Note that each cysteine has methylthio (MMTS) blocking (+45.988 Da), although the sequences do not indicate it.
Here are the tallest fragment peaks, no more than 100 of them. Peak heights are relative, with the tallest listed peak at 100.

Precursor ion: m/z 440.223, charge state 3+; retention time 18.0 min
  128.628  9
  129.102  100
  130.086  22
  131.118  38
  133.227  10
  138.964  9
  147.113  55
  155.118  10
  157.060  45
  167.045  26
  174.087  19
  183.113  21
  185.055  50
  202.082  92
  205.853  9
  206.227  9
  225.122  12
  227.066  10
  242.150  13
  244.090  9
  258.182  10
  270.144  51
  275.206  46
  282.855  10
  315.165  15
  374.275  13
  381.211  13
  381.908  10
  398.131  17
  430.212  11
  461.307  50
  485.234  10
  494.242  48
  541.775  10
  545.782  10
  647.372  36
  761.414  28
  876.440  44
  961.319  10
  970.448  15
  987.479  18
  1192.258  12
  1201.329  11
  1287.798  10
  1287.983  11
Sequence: SNLQDNGESVKK, confident, 99%
Elemental formula: C53H91N17O22 | Calculated mass: 1317.6525 Da | Bonds covered: 9 of 11 | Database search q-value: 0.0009 | Precursor neutral mass: 1317.647 Da | Order not fixed by the main ion series: S1-N2, G7-E8
Explained peaks: 129.102 y1-H2O | 130.086 y1-NH3 | 147.113 y1 | 174.087 a2 | 185.055 b2-NH3 | 202.082 b2 | 242.150 LQ internal | 244.090 QD internal | 258.182 y2-NH3 | 275.206 y2 | 315.165 b3 | 374.275 y3 | 381.211 y7++ | 430.212 y8-NH3++ | 461.307 y4 | 494.242 y9-NH3++ | 647.372 y6 | 761.414 y7 | 876.440 y8 | 987.479 y9-NH3

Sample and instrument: The biological material was derived from Marchantia polymorpha. Enzymatic digestion was performed using trypsin. Peptides were fragmented with HCD and the spectra were recorded on Orbitrap Exploris 480.